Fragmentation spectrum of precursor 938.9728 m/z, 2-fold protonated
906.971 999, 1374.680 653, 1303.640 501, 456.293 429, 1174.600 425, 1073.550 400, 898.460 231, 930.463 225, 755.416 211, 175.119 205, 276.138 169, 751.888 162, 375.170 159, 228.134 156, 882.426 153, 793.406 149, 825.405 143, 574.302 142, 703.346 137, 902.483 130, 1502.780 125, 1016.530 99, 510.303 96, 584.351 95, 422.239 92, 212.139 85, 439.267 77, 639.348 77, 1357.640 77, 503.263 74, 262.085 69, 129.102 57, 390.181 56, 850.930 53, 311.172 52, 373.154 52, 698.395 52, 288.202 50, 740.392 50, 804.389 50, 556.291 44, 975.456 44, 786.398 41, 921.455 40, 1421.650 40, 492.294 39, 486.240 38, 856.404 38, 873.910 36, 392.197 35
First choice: INM(ox)KAETGNFGNQPALR
Confidence: 99%
Theoretical neutral mass: 1875.9261 Da
Precursor error: +2.6 ppm
Matched intensity: 90%
Protein match: Vitellogenin-A2 (P18709)
Position in protein: 1410-1426
Species: Xenopus laevis
Peak labels:
y1	175.119
b2	228.134
internal-NM(ox)	262.085
internal-M(ox)K	276.138
y2	288.202
b3-CH4SO	311.172
b3	375.170
internal-NM(ox)K	390.181
y4-NH3	439.267
y4	456.293
b4-NH3	486.240
b4	503.263
b5-CH4SO	510.303
b5-H2O	556.291
b5	574.302
y5	584.351
b6-CH4SO	639.348
y6	698.395
b6	703.346
b7-CH4SO	740.392
y14++	751.888
y7	755.416
y15-CH4SO++	793.406
b7	804.389
y15++	825.405
y16-NH3++	873.910
y16++	882.426
y8	902.483
precursor-CH4SO++	906.971
precursor-NH3++	930.463
b9	975.456
y9	1016.530
y10	1073.550
y11	1174.600
y12	1303.640
y13-NH3	1357.640
y13	1374.680
b13	1421.650
y14	1502.780

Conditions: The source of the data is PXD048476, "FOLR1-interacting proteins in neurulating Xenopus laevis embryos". The material is from Xenopus laevis. Protein digestion was performed with trypsin. The spectra were recorded on Q Exactive.